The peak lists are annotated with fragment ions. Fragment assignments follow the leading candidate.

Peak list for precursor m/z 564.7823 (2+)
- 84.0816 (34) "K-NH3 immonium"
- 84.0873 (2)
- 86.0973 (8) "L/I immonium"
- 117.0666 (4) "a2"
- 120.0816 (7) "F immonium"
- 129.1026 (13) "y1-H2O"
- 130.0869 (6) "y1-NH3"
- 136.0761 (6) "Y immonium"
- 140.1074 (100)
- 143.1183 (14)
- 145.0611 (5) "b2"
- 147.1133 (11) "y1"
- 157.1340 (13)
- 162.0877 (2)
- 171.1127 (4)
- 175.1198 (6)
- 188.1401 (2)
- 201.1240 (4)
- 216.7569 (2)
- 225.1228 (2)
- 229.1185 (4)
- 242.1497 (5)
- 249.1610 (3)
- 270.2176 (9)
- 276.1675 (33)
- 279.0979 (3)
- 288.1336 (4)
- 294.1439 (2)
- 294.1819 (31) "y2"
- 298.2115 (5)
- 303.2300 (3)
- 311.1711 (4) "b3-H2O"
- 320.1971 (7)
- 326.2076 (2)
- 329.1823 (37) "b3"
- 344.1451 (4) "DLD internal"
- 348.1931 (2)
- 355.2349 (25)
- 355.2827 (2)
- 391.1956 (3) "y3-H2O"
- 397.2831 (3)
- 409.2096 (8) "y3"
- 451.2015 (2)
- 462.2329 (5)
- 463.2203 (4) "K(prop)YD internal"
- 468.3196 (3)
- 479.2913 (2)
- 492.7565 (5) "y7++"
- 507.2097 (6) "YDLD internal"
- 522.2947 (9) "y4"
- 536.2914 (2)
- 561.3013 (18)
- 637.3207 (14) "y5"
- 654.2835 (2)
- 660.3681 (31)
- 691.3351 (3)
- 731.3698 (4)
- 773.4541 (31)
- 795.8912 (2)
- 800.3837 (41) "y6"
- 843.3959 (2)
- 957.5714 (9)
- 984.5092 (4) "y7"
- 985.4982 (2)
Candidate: SGK(prop)YDLDFK 0.90
Mods: propionylation on K3 | Elemental formula: C52H77N11O17 | Error: +0.1 ppm | Bond coverage: 7 of 8 | From protein: Alpha-enolase (ENO1, P06733) | Order not shown by the fragments: S1-G2

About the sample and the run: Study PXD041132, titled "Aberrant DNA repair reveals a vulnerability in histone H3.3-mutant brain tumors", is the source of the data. Species sampled: Homo sapiens. Experimental condition: strain: U2OS; material: cells (histone gel bands from total extract). The proteins underwent trypsin digestion. The instrument in this experiment was Q Exactive HF; ions were fragmented by HCD.